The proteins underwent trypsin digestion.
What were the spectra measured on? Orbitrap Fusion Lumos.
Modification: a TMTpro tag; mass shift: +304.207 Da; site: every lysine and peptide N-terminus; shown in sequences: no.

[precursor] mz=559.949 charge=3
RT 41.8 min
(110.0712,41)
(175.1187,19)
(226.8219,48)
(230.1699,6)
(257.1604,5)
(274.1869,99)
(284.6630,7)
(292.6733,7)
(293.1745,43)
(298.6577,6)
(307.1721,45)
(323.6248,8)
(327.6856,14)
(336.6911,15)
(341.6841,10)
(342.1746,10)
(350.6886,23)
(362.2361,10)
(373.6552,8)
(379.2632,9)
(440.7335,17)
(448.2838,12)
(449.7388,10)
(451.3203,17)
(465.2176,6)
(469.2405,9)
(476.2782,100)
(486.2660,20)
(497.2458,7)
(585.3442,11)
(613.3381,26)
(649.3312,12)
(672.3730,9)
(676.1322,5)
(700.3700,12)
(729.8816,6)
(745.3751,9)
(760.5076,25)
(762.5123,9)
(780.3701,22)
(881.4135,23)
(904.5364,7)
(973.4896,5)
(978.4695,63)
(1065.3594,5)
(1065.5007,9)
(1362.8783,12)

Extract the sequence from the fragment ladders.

Precursor: m/z 559.949; charge: 3+; neutral mass: 1676.825 Da.

y series read C-terminus first; origin at water plus a proton (19.018):
y1 175.1187: +156.1009 = R
y2 274.1869: +99.0682 = V
y4 486.2660: +212.0791 = possibly D + P
y5 649.3312: +163.0652 = Y
y6 780.3701: +131.0389 = M
y7 881.4135: +101.0434 = T
y8 978.4695: +97.0560 = P
y9 1065.5007: +87.0312 = S
Step from the last y ion to MH+: 612.33 = an unassigned stretch

We read the b series from the N-terminus, starting from a proton (1.007):
b1 362.2361: +361.2288 = G with the terminal +304.21
b2 476.2782: +114.0421 = N
b3 613.3381: +137.0599 = H
b4 700.3700: +87.0319 = S

Reading, N- to C-terminus: GNHSPTMY[gap 212.0791]VR (unresolved stretches are given as masses).

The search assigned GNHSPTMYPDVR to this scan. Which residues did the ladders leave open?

PD weighs 212.080, for the gap of 212.0791.
Peptide mass: 1676.827 Da (calculated).

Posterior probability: 99%
Fragment annotation:
mz,ion
110.0712,imm. H
175.1187,y1
257.1604,y2-NH3
274.1869,y2
298.6577,b3-NH3 2+
307.1721,b3 2+
341.6841,b4-H2O 2+
342.1746,b4-NH3 2+
350.6886,b4 2+
362.2361,b1
440.7335,b6-H2O 2+
448.2838,a2
449.7388,b6 2+
469.2405,y4-NH3
476.2782,b2
486.2660,y4
585.3442,a3
613.3381,b3
649.3312,y5
672.3730,a4
700.3700,b4
780.3701,y6
881.4135,y7
978.4695,y8
1065.5007,y9